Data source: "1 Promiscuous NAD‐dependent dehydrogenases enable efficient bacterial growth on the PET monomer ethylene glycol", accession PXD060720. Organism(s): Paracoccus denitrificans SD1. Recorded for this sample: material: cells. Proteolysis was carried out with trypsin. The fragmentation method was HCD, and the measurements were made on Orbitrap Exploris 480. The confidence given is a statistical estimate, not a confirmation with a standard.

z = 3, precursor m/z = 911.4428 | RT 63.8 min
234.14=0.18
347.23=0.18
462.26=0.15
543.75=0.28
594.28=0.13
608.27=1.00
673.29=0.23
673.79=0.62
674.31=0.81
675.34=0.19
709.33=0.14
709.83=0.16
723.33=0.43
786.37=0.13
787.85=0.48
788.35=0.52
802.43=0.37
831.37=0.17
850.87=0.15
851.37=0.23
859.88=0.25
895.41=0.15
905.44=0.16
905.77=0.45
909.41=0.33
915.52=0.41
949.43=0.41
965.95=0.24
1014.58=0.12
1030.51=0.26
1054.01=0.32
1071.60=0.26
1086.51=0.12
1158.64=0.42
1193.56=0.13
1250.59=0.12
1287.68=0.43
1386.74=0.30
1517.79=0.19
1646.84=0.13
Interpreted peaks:
234.14 y2 +SK
347.23 y3 +L
462.26 y4 +D
802.43 y7 +KPD
915.52 y8 +I
1014.58 y9 +V
1071.60 y10 +G
1158.64 y11 +S
1287.68 y12 +E
1386.74 y13 +V
1517.79 y14 +M
1646.84 y15 +E
673.29 b6
786.37 b7 +L
949.43 b8 +Y
1086.51 b9 +H
543.75 b9²⁺
608.27 b10²⁺ +E
673.79 b11²⁺ +M
723.33 b12²⁺ +V
787.85 b13²⁺ +E
831.37 b14²⁺ +S
859.88 b15²⁺ +G
909.41 b16²⁺ +V
965.95 b17²⁺ +I
1193.56 b21²⁺
850.87 b15-H2O²⁺
851.37 b15-NH3²⁺
905.44 precursor-H2O³⁺
905.77 precursor-NH3³⁺
788.35 b13²⁺ isotope
Top candidate: TREGNDLYHEMVESGVIKPDDLSK, probability 0.99
Modified residues: none
Formula: C116H186N32O42S
Precursor error: -2.1 ppm
Matched intensity: 81%
Bond coverage: 15 of 23
Taxon: Paracoccus denitrificans
Neutral mass: 2731.307 Da